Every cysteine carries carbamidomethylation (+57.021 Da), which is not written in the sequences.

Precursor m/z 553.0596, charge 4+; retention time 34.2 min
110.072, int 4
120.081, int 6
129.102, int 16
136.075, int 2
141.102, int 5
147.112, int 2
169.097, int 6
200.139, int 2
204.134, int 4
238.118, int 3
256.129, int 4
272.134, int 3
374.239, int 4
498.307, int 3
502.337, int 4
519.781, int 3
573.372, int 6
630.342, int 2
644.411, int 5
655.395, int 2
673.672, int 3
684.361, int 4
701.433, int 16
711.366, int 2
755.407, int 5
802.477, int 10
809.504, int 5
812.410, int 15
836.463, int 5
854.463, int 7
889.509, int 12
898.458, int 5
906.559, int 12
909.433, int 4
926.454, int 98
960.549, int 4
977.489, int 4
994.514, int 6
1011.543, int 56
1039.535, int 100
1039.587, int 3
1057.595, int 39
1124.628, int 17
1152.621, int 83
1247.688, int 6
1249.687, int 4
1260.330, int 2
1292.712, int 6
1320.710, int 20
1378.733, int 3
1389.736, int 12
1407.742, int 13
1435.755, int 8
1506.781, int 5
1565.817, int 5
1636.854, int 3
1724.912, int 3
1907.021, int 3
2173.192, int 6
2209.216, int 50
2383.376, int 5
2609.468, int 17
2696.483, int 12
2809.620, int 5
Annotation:
  147.112 y1
  204.134 y2
  374.239 y4
  502.337 y5
  573.372 y6
  644.411 y7
  701.433 y8
  802.477 y9
  889.509 y10
  960.549 y11
  1057.595 y12
  272.134 b2
  684.361 b7
  812.410 b8
  926.454 b9
  1039.535 b10
  1152.621 b11
  1249.687 b12
  1320.710 b13
  1407.742 b14
  1565.817 b16
  1636.854 b17
  1907.021 b20
  129.102 y1-H2O
  1039.587 y12-H2O
  909.433 b9-NH3
  1389.736 b14-H2O
  898.458 a9
  1011.543 a10
  1124.628 a11
  1292.712 a13
  2209.216 precursor
  141.102 internal PA-CO
  169.097 internal PA
  200.139 internal AK
  238.118 internal PAS-H2O
  256.129 internal PAS
Peptide candidates:
  RDGRGAAQNIIPASTGAAKAVGK (prob. 0.99)
Formula: C92H161N33O30; Calculated mass: 2208.2087 Da; Explained intensity: 82%; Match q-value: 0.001; Order taken from the database: R1-D2, G3-A7

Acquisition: The origin of the sample is Mus musculus. FACS-sorted cells or tissue homogenised in 6 M guanidine HCl, 80% acetonitrile precipitation, HLB µElution SPE, reduction and alkylation; nano-flow LC-MS/MS on Q Exactive Plus, data-dependent acquisition, PEAKS identification. These are peptides measured without any protease digest.